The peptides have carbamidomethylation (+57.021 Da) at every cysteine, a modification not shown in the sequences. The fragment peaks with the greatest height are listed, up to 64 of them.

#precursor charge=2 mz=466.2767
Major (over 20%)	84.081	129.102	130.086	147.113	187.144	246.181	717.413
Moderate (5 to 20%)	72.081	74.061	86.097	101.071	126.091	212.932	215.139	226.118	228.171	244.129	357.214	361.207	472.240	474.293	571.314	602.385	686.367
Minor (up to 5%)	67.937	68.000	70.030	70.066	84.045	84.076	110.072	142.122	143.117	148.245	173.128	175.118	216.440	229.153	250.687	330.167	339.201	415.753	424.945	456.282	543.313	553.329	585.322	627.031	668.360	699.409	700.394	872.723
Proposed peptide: TLDKLDVK
Confidence: secure
Other possibilities: none
Modified residues: none
Error: +0.3 ppm
Share of listed intensity explained: 84%
Cleavages seen: 7 of 7
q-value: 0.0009
Taxon: Homo sapiens
Cleavage: one end was not made by the enzyme
Peak identities: 147.11 y1 | 246.18 y2 | 361.21 y3 | 474.29 y4 | 602.39 y5 | 717.41 y6 | 415.75 y7++ | 215.14 b2 | 330.17 b3 | 686.37 b6 | 129.10 y1-H2O | 130.09 y1-NH3 | 228.17 y2-H2O | 229.15 y2-NH3 | 456.28 y4-H2O | 699.41 y6-H2O | 700.39 y6-NH3 | 553.33 b5-H2O | 668.36 b6-H2O | 74.06 a1 | 187.14 a2 | 244.13 DK internal | 357.21 LDK internal | 472.24 DKLD internal | 72.08 imm(V) | 84.08 imm(K-NH3) | 86.10 imm(L/I)

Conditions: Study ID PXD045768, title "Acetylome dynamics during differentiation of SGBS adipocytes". The sample derives from Homo sapiens. Urea lysis, reduction/alkylation, tryptic digestion, acetyl-lysine peptide immunoaffinity enrichment (PTMScan); label-free nanoLC C18 170 min gradient, Q Exactive HF positive-mode DDA top 10. The sample: strain: SGBS; material: differentiating adipocytes (cells); treatment: adipogenic differentiation; extract: acetyl-lysine immunoaffinity enriched peptides. Protease used: trypsin. Data were collected on Q Exactive HF.